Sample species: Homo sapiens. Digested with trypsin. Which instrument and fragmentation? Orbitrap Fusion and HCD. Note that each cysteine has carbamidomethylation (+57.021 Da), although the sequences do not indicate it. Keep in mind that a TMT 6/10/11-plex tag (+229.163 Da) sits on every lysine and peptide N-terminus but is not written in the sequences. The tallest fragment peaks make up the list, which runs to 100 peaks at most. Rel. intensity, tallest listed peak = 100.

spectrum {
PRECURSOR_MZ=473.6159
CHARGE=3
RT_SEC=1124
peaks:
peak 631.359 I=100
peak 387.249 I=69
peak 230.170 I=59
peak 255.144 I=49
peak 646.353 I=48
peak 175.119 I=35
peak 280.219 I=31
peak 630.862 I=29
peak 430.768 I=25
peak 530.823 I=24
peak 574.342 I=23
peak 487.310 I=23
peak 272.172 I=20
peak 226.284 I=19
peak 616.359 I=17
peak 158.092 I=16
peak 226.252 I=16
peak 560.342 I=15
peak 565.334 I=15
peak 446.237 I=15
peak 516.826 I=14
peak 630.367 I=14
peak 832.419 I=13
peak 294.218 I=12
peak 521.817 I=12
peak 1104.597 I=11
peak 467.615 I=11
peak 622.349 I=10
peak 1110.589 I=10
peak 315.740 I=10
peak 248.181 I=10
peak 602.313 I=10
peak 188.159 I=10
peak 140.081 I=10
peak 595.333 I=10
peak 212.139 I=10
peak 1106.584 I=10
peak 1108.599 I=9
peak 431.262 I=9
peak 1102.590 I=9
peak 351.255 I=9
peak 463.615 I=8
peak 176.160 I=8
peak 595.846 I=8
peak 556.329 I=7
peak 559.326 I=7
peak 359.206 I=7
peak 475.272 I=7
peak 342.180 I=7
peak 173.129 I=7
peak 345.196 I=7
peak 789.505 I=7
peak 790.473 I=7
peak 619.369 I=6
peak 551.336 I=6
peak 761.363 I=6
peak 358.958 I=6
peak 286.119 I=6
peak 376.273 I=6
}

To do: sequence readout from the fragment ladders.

Charge 3+ and m/z 473.6159 put the neutral mass of the precursor at 1417.826 Da.

y series | from C-terminus | start H2O + H+ (19.018):
y1 175.119: +156.101 = R
y2 272.172: +97.053 = P
y3 359.206: +87.034 = S
y4 446.237: +87.031 = S
y5 559.326: +113.089 = L/I
y6 646.353: +87.027 = S
y 832.419: +186.066 = a mass that would fit W, or A + D, or E + G
MH+ exceeds the last y ion by 586.41, corresponding to K(+229.16) with the terminal +229.16

Partial sequence: K[186.066 Da]SLSSPR. L is written for L/I.

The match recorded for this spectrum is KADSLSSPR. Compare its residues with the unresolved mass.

AD accounts for the 186.066 gap (calc. 186.064).
Its calculated mass is 1417.829 Da, and the precursor gives 1417.826.

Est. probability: 0.99
Annotation:
y1-NH3+ 158.092
y1+ 175.119
tag ion 230.170
y2-NH3+ 255.144
y2+ 272.172
b1++ 294.218
y3-NH3+ 342.180
y3+ 359.206
b3++ 387.249
b4++ 430.768
y4+ 446.237
parent-H2O+++ 467.615
b5++ 487.310
b6-H2O++ 521.817
b6++ 530.823
y5+ 559.326
b7-H2O++ 565.334
b7++ 574.342
y6+ 646.353
y8+ 832.419